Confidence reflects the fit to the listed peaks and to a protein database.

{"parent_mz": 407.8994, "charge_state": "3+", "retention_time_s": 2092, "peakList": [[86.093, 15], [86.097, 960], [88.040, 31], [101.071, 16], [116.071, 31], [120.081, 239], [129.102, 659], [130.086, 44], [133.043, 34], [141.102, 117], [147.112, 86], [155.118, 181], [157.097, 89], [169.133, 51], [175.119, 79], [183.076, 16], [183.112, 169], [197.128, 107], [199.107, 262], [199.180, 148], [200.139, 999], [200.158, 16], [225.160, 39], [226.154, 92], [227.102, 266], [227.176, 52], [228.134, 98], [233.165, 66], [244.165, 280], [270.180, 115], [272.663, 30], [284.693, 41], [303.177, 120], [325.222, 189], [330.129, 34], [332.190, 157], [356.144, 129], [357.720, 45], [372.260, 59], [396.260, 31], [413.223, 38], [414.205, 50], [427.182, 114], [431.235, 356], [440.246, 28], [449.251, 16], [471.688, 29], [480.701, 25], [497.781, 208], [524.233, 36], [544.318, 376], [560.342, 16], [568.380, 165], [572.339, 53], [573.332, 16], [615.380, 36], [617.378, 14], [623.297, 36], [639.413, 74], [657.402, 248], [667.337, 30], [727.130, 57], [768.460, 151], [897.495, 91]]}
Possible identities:
1. NIPEEAPVKPK: near certain
Formula: C55H92N14O17
Matched intensity: 57%
Bonds covered: 8 of 10
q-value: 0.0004
Protein: NAD(P) transhydrogenase, mitochondrial (Nnt, Q61941)
Precursor neutral mass: 1220.676 Da
Order taken from the database: N1-I2, P7-V8
Interpreted peaks:
ion	m/z
y1	147.112
y2	244.165
y3	372.260
y5	568.380
y5++	284.693
y6	639.413
y7	768.460
y8	897.495
y8++	449.251
y9++	497.781
y9+++	332.190
b2	228.134
y1-H2O	129.102
y1-NH3	130.086
y2-H2O	226.154
y8-H2O++	440.246
a2	200.139
internal PVK	325.222
internal EEA	330.129
internal PEE	356.144
internal APVK	396.260
internal PEEA	427.182
internal PEEAP	524.233
internal PEEAPV	623.297
immonium L/I	86.097

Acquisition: Derived from Mus musculus. Sample details: medium: heavy lysine (13C6-lysine) diet. The enzyme used for digestion was trypsin. Instrument: Q Exactive; fragmentation: HCD.